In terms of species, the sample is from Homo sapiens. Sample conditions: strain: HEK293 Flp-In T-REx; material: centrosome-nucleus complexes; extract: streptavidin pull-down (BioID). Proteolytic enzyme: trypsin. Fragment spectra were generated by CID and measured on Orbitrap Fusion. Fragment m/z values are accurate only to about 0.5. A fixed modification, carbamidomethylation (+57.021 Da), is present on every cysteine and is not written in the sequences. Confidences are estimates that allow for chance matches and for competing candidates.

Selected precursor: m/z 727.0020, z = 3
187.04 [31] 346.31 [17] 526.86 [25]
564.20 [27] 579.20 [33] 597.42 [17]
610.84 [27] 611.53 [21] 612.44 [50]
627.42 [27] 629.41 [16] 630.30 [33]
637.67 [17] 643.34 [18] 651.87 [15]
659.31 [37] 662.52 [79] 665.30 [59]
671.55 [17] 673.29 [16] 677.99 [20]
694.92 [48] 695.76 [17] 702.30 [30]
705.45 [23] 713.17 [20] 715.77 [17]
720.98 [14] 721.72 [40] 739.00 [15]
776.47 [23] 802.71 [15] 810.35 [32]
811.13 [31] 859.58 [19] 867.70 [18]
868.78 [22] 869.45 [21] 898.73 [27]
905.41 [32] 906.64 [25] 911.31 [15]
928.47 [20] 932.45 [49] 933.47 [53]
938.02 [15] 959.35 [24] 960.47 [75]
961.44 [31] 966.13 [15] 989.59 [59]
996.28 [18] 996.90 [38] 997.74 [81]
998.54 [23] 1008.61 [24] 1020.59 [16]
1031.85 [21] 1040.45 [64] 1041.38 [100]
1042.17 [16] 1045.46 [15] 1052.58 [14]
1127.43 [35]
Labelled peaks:
y7 776.47
y8 +E 905.41
y9 +M(+15.99) 1052.58
y9++ 526.86
y11++ +PA 610.84
y15++ 810.35
y16+++ +D 579.20
y17++ +E 932.45
y18++ +E 996.90
y18+++ 665.30
y19++ +S 1040.45
b2 +VS 187.04
b11 1127.43
b11++ 564.20
b12++ +M(+15.99) 637.67
b13++ +E 702.30
b9 or b18++ 959.35
prec-H2O+++ 720.98
Top hit: VSEEDGRGEPAM(+15.99)ESSQIVSR
Match confidence: very likely
Elemental formula: C86H143N27O37S | Precursor error: -0.8 ppm | Explained intensity: 30% | Protein's organism: Homo sapiens | Stretches of unproven order: G6-E9, P10-A11, S14-R20